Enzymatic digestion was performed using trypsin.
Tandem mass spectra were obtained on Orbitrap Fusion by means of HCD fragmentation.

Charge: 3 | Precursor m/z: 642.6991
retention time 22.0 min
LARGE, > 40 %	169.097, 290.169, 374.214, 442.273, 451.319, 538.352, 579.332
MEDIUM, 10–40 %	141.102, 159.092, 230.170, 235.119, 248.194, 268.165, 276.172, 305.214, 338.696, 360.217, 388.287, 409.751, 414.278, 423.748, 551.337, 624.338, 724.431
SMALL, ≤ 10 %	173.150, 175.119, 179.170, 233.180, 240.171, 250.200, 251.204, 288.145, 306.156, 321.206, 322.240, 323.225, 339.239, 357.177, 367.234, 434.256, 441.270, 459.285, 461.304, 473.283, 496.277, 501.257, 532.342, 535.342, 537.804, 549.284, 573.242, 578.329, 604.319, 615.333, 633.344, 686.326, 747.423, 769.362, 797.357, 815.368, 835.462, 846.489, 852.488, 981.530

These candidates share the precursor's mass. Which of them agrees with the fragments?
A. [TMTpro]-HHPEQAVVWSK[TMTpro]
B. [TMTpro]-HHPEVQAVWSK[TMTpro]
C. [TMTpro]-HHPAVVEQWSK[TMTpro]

(C)
Tally of matched b and y ions: 7 for A, 7 for B and 15 for C.

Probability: 0.99
Peak assignments: 141.102 -> int PA-CO, 159.092 -> imm W, 169.097 -> int PA, 235.119 -> int HP, 268.165 -> int PAV, 290.169 -> b2^2, 305.214 -> intact tag, 306.156 -> int HPA, 338.696 -> b3^2, 357.177 -> int VEQ, 367.234 -> int PAVV, 374.214 -> b4^2, 414.278 -> a1, 423.748 -> b5^2, 442.273 -> b1, 451.319 -> y1, 473.283 -> b6^2, 496.277 -> int PAVVE, 537.804 -> b7^2, 538.352 -> y2, 551.337 -> a2, 579.332 -> b2, 624.338 -> int PAVVEQ, 724.431 -> y3, 747.423 -> b4, 835.462 -> y4-NH3, 846.489 -> b5, 852.488 -> y4, 981.530 -> y5